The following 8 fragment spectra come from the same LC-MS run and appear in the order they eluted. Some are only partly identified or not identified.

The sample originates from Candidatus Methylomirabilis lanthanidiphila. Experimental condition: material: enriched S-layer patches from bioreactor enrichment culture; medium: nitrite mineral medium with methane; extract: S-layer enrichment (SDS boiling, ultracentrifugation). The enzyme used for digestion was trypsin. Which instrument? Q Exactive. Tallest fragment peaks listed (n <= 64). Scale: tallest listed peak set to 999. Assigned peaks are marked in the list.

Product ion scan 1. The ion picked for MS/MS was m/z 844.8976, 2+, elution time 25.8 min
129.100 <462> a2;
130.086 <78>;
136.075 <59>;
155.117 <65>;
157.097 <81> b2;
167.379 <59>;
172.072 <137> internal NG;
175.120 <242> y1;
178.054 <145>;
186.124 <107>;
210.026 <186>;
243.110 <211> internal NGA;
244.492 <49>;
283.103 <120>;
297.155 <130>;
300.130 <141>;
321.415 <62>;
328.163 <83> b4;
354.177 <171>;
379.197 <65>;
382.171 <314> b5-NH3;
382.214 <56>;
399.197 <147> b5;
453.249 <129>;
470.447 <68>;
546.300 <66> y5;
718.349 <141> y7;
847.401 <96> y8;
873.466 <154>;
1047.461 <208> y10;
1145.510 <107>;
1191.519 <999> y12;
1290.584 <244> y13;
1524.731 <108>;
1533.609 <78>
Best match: GVNGAVGSAEEGS(fo)GSINR (confidence 0.85)
Theoretical neutral mass: 1687.7762 Da
Matched intensity: 62%
Protein's organism: Candidatus Methylomirabilis
Observed mass: 1687.781 Da

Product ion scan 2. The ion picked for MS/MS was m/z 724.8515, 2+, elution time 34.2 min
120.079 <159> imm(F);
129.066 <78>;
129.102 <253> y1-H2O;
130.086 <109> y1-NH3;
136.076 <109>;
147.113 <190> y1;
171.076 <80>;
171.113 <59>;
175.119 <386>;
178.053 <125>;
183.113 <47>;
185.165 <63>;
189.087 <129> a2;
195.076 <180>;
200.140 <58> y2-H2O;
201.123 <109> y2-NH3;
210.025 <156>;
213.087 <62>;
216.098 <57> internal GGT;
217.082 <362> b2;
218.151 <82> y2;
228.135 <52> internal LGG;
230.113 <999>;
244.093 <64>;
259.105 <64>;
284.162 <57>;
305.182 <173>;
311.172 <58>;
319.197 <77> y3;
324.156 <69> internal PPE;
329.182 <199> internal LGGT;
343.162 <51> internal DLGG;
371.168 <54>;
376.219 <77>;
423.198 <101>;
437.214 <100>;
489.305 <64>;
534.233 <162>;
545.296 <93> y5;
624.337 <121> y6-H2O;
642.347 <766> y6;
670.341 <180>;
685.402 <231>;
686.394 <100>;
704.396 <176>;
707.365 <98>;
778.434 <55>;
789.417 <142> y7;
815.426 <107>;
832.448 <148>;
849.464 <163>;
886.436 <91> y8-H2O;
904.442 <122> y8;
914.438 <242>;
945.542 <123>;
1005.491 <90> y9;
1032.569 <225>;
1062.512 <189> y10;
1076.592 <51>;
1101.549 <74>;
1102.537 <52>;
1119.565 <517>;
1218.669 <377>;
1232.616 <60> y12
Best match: TDLGGTS(fo)FPPETAK (confidence 0.90)
Theoretical neutral mass: 1447.6831 Da
Matched intensity: 37%
Protein's organism: Candidatus Methylomirabilis
Observed mass: 1447.688 Da

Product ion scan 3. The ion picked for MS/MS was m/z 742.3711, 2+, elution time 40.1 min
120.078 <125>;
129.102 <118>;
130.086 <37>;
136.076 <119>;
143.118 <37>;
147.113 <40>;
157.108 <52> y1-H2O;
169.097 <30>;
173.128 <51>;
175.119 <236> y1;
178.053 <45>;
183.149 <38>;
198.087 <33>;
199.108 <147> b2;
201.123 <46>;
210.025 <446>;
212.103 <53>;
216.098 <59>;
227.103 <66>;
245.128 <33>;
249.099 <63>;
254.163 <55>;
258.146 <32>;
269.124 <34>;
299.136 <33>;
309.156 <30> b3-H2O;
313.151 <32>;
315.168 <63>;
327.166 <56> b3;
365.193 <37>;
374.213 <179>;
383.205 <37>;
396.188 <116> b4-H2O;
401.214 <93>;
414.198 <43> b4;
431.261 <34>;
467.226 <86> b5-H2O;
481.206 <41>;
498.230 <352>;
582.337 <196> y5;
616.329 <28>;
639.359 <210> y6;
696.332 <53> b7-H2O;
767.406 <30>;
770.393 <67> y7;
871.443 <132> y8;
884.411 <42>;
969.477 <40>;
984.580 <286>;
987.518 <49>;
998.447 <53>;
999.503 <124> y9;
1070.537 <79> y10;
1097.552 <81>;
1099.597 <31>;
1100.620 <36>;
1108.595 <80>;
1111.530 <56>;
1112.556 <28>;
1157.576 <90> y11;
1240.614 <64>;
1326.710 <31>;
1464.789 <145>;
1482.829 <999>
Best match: (fo)-VAQSAQTMGPPNVR (confidence 0.85)
Theoretical neutral mass: 1482.7249 Da
Matched intensity: 27%
Protein's organism: Candidatus Methylomirabilis
Observed mass: 1482.728 Da

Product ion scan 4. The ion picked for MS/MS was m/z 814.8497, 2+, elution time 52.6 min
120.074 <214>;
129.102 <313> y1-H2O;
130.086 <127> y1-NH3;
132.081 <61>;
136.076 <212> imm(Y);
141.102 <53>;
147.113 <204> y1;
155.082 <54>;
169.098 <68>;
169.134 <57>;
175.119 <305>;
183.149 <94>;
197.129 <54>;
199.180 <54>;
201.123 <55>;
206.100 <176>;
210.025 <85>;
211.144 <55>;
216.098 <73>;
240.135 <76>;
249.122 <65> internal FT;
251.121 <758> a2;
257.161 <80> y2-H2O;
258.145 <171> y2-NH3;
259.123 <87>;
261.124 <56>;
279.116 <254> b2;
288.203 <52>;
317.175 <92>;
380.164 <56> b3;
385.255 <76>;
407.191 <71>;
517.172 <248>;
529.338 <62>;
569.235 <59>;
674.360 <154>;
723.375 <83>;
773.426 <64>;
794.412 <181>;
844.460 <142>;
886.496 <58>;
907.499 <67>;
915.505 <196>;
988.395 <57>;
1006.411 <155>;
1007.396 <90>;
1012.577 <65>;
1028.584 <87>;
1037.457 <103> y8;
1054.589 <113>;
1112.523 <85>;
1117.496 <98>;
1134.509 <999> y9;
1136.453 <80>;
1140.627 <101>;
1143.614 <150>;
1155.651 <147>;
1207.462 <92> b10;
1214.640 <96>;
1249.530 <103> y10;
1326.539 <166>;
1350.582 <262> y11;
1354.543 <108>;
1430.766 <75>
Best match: MFTDPTYEEAFQK and a sodium ion in place of a proton (+21.982 Da), position not fixed by the fragments (confidence 0.90)
Protein's organism: Candidatus Methylomirabilis
Observed mass: 1627.685 Da

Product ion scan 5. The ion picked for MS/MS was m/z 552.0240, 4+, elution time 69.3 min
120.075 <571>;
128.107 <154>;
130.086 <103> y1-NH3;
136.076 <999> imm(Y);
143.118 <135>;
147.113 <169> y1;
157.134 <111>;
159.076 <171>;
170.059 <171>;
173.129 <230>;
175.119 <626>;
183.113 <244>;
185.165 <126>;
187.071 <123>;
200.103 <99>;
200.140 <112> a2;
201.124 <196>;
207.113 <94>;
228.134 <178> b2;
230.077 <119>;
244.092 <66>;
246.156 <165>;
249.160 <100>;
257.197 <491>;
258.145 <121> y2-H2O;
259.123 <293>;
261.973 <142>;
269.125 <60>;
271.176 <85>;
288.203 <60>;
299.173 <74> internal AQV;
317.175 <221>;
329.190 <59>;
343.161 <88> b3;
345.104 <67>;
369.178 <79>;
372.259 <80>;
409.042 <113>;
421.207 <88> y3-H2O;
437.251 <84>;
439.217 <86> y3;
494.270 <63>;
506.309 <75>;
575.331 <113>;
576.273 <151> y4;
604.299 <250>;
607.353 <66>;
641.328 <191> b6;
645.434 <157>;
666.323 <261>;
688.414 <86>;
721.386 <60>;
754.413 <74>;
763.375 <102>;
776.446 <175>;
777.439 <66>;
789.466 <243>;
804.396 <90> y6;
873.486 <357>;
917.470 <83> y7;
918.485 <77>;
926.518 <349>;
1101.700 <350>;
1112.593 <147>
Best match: LNDAQVFAYHELIDHYT(fo)K (confidence 0.40)
Observed mass: 2204.067 Da

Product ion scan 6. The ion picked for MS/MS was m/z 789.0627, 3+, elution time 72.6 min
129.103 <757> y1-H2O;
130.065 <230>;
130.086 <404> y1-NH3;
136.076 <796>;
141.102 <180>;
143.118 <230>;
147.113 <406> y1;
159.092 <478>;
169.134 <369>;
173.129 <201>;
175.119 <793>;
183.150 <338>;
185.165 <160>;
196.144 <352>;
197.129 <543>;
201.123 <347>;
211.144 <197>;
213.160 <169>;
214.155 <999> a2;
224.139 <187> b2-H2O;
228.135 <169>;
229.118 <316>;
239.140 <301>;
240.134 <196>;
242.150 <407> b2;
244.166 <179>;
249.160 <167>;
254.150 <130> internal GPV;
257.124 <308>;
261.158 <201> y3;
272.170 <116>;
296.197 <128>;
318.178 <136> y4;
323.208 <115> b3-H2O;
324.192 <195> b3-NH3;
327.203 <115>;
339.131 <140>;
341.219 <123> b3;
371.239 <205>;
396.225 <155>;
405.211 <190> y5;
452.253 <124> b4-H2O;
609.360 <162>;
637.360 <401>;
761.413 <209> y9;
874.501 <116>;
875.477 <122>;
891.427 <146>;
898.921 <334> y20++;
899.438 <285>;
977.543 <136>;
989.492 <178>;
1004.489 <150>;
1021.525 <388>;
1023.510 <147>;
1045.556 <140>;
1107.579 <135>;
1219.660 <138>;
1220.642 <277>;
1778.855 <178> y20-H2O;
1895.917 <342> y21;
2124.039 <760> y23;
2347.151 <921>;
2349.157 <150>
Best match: QIVEVGGPVIPSFEGGATALSGGGK plus a calcium ion in place of two protons (+37.947 Da), site not determined (confidence 0.40)
Observed mass: 2364.166 Da

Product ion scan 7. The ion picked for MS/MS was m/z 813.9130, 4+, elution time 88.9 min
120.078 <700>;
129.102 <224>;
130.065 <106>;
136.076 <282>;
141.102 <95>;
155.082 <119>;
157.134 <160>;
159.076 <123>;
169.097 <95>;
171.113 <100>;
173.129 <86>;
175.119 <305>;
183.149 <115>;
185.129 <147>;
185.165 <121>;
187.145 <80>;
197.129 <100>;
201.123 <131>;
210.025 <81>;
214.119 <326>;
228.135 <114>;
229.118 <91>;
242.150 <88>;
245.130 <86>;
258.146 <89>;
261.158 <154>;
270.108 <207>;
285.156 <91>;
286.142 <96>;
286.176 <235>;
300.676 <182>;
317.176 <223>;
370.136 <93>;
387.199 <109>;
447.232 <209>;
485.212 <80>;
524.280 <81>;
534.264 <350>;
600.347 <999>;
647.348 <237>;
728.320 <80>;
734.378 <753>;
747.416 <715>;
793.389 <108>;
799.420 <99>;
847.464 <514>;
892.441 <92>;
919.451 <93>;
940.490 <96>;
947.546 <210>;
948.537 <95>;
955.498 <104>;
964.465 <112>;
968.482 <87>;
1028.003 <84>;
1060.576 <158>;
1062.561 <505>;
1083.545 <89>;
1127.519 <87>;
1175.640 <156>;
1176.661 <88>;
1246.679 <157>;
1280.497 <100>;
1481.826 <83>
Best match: unassigned
Observed mass: 3251.623 Da

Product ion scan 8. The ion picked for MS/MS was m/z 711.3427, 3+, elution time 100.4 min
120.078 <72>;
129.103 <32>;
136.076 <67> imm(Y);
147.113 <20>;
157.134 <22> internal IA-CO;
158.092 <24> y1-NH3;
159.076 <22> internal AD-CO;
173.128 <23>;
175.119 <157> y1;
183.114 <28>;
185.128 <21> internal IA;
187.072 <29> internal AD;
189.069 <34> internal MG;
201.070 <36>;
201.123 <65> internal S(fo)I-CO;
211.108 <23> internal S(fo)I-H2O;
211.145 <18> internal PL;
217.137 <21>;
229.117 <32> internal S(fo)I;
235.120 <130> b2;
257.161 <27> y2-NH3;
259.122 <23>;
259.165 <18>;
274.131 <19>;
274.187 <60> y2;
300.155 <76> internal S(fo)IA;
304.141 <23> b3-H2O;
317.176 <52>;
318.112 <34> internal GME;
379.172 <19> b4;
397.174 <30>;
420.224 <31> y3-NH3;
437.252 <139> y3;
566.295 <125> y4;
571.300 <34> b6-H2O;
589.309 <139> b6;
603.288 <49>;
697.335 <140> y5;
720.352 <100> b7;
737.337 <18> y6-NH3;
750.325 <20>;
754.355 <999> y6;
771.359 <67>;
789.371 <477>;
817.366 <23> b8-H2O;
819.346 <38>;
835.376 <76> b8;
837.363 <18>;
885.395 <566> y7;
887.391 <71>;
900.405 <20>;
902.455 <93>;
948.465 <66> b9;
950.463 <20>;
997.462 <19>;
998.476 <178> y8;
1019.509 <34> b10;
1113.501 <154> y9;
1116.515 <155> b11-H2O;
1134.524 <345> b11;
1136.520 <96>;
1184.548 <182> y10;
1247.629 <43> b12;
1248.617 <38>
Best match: HPSGPLMS(fo)IADLMGMEYVR (confidence 0.90)
Theoretical neutral mass: 2130.9901 Da
Matched intensity: 76%
Protein's organism: Candidatus Methylomirabilis
Observed mass: 2131.006 Da